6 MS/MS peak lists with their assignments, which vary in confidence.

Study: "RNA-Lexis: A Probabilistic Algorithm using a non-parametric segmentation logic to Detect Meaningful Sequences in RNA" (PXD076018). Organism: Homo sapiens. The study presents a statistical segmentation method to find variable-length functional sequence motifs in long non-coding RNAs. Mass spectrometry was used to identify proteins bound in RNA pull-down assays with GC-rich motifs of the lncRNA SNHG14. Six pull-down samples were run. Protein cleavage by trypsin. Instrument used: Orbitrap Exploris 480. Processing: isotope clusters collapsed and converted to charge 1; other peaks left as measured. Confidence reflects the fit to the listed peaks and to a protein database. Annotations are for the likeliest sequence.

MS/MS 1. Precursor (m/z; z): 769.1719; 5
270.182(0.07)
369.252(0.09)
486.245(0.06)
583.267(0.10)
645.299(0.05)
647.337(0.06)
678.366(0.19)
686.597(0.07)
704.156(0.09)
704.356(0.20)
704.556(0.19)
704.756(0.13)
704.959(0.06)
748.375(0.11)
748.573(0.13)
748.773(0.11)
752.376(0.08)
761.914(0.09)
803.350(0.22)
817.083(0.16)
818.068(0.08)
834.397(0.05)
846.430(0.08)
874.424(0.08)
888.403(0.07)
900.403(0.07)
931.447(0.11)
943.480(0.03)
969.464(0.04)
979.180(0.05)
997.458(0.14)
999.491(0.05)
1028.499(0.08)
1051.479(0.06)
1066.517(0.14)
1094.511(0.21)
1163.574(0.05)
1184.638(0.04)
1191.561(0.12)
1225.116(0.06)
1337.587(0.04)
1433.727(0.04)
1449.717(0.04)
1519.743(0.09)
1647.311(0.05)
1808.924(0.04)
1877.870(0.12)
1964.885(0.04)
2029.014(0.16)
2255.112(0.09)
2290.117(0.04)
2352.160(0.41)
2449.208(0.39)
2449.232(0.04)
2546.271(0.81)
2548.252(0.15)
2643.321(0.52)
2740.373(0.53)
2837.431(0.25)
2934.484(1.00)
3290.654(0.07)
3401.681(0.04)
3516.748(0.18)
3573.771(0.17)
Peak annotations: y5 647.337, y6 704.356, b7 803.350, b8 900.403, b9 997.458, b10 1094.511, b11 1191.561, a9 969.464, a10 1066.517, a11 1163.574
Possible identities: {"YGPQYGHPPPPPPPPEYGPHADSPVLMVYGLD(cam)QSK": 0.20, "YGPQYGHPPPPPPPPEYGPHADSPVLMVYGLDQSK(cam)": 0.10, "YGPQYGHPPPPPPPPEYGPHADSPVLM(cam)VYGLDQSK": 0.05}
Positional isomers that this scan does not fully resolve.

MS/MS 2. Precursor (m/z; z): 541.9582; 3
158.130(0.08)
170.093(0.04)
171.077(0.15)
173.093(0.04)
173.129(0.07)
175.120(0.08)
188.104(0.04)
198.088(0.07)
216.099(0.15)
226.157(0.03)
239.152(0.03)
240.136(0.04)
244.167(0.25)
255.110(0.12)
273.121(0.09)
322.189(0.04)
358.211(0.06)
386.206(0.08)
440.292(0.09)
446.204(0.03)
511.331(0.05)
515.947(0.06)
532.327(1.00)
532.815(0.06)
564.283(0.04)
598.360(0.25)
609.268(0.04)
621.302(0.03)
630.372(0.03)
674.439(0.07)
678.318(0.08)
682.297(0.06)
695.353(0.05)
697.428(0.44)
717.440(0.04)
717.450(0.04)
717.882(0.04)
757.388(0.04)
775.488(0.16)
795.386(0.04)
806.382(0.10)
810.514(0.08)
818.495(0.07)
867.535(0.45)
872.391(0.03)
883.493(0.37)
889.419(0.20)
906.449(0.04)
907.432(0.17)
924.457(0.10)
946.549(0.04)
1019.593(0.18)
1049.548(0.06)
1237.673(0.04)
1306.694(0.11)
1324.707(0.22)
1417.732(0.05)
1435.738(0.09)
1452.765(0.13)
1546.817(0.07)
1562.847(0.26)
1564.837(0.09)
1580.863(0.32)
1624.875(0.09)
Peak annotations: y1 175.120, y2 322.189, y4 532.327, y5 717.440, y6 818.495, y7 946.549, b5 564.283, b6 621.302, b7 678.318, b8 806.382, b9 907.432, b2-H2O 239.152, b2-NH3 240.136, b9-H2O 889.419, internal QSG-H2O 255.110, internal QSG 273.121
Possible identities: {"KQSGYGGQTK(cam)PIFR": 0.90}
Modified residues: carbamidomethylation on K10; Matched intensity: 29%; Residues whose order the peaks leave open: K1-Y5, P11-I12

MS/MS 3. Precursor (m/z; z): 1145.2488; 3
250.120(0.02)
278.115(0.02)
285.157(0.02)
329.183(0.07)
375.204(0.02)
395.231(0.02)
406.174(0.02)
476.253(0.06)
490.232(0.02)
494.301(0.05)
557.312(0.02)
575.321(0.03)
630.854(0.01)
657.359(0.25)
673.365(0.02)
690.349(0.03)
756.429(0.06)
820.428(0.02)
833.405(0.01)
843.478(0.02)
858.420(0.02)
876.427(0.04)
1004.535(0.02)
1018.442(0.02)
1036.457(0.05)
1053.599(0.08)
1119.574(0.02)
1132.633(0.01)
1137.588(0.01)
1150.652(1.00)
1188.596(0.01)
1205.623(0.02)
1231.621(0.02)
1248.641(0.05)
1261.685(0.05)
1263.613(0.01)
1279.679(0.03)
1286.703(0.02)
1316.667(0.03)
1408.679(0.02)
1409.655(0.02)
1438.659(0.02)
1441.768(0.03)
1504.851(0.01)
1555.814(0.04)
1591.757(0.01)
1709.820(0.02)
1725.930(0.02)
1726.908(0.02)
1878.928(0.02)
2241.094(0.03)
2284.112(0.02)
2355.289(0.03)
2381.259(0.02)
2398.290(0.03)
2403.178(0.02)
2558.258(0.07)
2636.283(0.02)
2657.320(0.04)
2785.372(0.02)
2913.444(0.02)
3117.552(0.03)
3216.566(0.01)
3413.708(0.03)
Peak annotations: y7 657.359, y8 756.429, y11 1053.599, y12 1150.652, y14 1441.768, y15 1555.814, y17 1725.930, y23 2398.290, b3 329.183, b4 476.253, b5 575.321, b6 690.349, b7 876.427, b8 1036.457, b12 1438.659, b16 1878.928, b19 2284.112, b29 3216.566, y12-H2O 1132.633, y13-NH3 1261.685, y13-H2O++ 630.854, y23-NH3 2381.259, b5-H2O 557.312, b7-H2O 858.420, b8-H2O 1018.442, b13-H2O 1591.757, b26-H2O 2913.444, internal NY-CO 250.120, internal NY 278.115, internal GIN 285.157, internal QFV 375.204, internal PPTV 395.231, internal NYQ 406.174, internal QFVD 490.232, internal PPTVV 494.301, internal PTGFK(carb)V 673.365
Possible identities: {"SIQFVDWC(cam)PTGFK(carb)VGINYQPPTVVPGGDLAK": 0.90}
Modified residues: carbamidomethylation on C8 and carbamylation on K13; Matched intensity: 76%; Residues whose order the peaks leave open: S1-Q3, P9-F12, K13-V14, G15-I16, Y18-Q19, P21-V23, P25-L29, A30-K31

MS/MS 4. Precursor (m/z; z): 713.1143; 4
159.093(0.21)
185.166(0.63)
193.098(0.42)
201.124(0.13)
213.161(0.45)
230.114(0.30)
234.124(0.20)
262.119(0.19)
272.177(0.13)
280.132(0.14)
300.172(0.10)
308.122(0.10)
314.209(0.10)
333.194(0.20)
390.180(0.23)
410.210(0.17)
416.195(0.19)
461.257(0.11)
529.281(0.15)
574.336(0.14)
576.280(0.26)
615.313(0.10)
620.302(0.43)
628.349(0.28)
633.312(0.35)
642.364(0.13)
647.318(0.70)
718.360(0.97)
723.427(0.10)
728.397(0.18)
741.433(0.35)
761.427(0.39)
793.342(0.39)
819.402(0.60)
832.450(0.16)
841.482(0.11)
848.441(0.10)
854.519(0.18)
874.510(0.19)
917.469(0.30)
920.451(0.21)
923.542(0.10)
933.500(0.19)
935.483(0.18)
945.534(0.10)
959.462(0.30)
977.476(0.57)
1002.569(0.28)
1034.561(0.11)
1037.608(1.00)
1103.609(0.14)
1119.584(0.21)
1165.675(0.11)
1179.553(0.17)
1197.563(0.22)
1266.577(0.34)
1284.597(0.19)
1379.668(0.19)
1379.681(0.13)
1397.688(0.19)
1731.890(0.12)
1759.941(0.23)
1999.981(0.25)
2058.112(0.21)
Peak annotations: y5 620.302, y7 832.450, y8 933.500, y9 1119.584, y14 1759.941, b5 633.312, b6 793.342, b16-H2O 1999.981, Imm-W 159.093
Possible identities: {"RNQSFC(cam)PTVNLDK(cam)LWTLVSEQTR": 0.30, "RNQSFC(cam)PTVNLD(cam)KLWTLVSEQTR": 0.05}
Positional isomers that this scan does not fully resolve.

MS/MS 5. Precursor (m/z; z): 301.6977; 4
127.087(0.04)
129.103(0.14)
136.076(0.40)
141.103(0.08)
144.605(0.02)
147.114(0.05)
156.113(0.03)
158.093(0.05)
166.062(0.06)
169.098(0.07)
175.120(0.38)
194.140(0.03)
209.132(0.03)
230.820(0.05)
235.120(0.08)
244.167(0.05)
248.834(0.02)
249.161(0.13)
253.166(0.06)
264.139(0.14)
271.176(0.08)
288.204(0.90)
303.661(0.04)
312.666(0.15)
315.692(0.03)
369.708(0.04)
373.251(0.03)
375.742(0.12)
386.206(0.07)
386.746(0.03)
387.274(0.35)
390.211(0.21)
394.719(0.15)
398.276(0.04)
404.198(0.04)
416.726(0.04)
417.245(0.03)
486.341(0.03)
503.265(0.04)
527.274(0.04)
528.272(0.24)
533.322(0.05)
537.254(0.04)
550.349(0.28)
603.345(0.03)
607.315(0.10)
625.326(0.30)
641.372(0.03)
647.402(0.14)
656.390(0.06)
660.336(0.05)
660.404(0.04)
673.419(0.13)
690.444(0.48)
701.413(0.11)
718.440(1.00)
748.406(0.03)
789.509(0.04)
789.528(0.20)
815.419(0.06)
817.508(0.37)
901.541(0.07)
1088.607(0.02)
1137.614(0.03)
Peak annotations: y1 175.120, y2 288.204, y2++ 144.605, y3 387.274, y3++ 194.140, y4 486.341, b4 550.349, b5 647.402, b6 718.440, b7 817.508, y1-NH3 158.093, y2-NH3 271.176, b4-NH3 533.322, b5-NH3++ 315.692, b6-NH3 701.413, a6 690.444, a7 789.509, internal PA-CO 141.103, internal PA 169.098, internal HP 235.120
Possible identities: {"KK(cam)VHPAVVIR": 0.35, "KKVH(cam)PAVVIR": 0.20, "(cam)-KKVHPAVVIR": 0.15, "K(cam)KVHPAVVIR": 0.05}
Positional isomers that this scan does not fully resolve.

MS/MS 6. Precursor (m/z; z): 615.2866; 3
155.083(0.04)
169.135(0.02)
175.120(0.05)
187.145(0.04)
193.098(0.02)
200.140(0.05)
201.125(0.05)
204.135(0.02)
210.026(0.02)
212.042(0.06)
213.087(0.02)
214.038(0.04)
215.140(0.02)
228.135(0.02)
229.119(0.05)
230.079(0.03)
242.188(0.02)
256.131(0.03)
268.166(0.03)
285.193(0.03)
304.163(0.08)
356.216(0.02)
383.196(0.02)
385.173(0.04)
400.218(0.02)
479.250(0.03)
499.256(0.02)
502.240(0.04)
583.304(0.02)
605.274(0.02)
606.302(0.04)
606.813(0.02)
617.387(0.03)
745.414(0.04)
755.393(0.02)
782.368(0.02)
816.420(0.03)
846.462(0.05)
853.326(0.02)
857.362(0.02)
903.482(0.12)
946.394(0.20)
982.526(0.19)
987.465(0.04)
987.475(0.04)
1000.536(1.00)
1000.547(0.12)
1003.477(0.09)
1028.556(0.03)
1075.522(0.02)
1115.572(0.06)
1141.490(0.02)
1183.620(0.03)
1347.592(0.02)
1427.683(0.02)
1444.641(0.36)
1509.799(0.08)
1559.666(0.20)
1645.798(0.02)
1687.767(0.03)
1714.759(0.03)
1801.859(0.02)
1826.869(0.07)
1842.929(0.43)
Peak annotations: y1 175.120, y2 304.163, y4 605.274, y7 946.394, y11 1347.592, y12 1444.641, y13 1559.666, b2 285.193, b3 400.218, b2-NH3 268.166, b3-NH3 383.196, internal PDASK 499.256
Possible identities: {"IK(carb)DPDASKPEDWDER": 0.45, "(carb)-IKDPDASKPEDWDER": 0.45}
Positional isomers that this scan does not fully resolve.